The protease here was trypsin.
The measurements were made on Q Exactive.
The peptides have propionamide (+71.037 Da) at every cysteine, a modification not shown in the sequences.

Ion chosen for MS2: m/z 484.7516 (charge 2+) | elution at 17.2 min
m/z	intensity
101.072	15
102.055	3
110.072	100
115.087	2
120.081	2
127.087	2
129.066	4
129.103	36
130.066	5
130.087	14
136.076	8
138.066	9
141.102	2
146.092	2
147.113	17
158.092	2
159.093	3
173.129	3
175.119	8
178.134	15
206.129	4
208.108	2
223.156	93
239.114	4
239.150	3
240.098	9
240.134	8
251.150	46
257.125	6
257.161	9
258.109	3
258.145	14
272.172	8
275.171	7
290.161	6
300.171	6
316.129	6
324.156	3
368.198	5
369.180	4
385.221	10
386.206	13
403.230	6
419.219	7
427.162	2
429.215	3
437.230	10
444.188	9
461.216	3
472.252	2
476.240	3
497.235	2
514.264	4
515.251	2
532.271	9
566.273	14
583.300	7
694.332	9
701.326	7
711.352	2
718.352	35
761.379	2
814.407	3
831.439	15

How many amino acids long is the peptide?
Residues: 7.

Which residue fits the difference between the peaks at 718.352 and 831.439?
The match is leucine or isoleucine (L/I): gap 113.087, residue mass 113.084.

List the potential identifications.
HIWEQQK, confident

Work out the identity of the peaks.
101.072 is immonium Q; 102.055 is immonium E; 110.072 is immonium H; 129.103 is y1-H2O; 130.087 is y1-NH3; 147.113 is y1; 159.093 is immonium W; 223.156 is a2; 240.098 is internal EQ-H2O; 251.150 is b2; 257.125 is internal QQ; 257.161 is y2-H2O; 258.109 is internal EQ; 258.145 is y2-NH3; 275.171 is y2; 300.171 is internal IW; 316.129 is internal WE; 385.221 is y3-H2O; 386.206 is y3-NH3; 403.230 is y3; 419.219 is b3-H2O; 429.215 is internal IWE; 437.230 is b3; 444.188 is internal WEQ; 476.240 is p-NH3^2; 514.264 is y4-H2O; 515.251 is y4-NH3; 532.271 is y4; 566.273 is b4; 694.332 is b5; 701.326 is y5-NH3; 718.352 is y5; 814.407 is y6-NH3; 831.439 is y6

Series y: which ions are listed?
y1, y2, y3, y4, y5 and y6.

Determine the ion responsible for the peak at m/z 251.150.
That peak, m/z 251.150, is b2: the first 2 residues (HI), charge 1+.

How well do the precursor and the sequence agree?
The error is +1.1 ppm relative to the theoretical m/z of 484.7511.

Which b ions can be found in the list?
b2, b3, b4 and b5.